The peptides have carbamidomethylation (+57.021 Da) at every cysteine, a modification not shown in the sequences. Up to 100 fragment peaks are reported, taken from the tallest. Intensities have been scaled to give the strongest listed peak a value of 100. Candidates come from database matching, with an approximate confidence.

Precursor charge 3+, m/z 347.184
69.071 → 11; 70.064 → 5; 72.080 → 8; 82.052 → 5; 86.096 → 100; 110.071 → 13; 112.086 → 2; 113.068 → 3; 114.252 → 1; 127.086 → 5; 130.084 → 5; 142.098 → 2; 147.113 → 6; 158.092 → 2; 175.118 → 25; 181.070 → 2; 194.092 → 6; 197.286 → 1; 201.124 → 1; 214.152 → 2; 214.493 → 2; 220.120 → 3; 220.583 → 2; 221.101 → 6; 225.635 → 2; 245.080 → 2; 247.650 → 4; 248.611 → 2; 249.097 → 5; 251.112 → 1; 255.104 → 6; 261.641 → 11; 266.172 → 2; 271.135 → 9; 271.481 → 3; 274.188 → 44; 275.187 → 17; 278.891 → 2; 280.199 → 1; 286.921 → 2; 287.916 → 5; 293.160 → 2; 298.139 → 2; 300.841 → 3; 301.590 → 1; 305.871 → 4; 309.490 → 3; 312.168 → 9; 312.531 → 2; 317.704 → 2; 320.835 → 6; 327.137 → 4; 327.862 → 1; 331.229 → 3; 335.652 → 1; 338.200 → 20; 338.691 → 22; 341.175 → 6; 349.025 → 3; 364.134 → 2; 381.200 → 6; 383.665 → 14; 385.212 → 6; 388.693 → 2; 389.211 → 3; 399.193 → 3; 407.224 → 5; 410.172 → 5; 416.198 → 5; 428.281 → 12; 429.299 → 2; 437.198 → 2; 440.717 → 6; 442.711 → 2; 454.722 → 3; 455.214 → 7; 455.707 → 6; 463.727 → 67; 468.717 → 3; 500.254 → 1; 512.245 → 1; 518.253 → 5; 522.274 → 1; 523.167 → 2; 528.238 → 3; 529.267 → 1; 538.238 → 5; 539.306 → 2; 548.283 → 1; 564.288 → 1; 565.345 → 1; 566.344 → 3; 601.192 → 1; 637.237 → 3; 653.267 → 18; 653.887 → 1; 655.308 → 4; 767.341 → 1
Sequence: IDRHEDVR (strong, 90%)
Molecular formula: C42H70N16O15
Matched intensity: 48%
Cleavages seen: 6 of 7
Protein match: CBS domain-containing protein (cbs, I3R769)
Position in protein: 73-80
Annotated peaks: 72.080 (immonium V) | 86.096 (immonium L/I) | 110.071 (immonium H) | 112.086 (immonium R-NH3) | 158.092 (y1-NH3) | 175.118 (y1) | 201.124 (a2) | 251.112 (y4-NH3²⁺) | 261.641 (b4²⁺) | 274.188 (y2) | 341.175 (p-H2O³⁺) | 385.212 (b3) | 389.211 (y3) | 454.722 (y7-H2O²⁺) | 455.214 (y7-NH3²⁺) | 463.727 (y7²⁺) | 500.254 (y4-H2O) | 518.253 (y4) | 522.274 (b4) | 655.308 (y5)

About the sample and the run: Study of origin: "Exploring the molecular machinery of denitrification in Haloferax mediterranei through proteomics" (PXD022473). The sample was obtained from Haloferax mediterranei ATCC 33500. Sample conditions: strain: R-4 (ATCC 33500); material: membrane fraction (detergent micelles); genotype: wild type; treatment: anaerobic with 50 mM nitrate (denitrifying); time: 6 days anaerobic incubation; medium: 20% salt water with 0.5% yeast extract; extract: Triton X-100 solubilised membrane proteins; method: reversed-phase peptide LC, positive ESI QTOF, Auto MS/MS. Protease: trypsin. Fragment ions were generated by CID.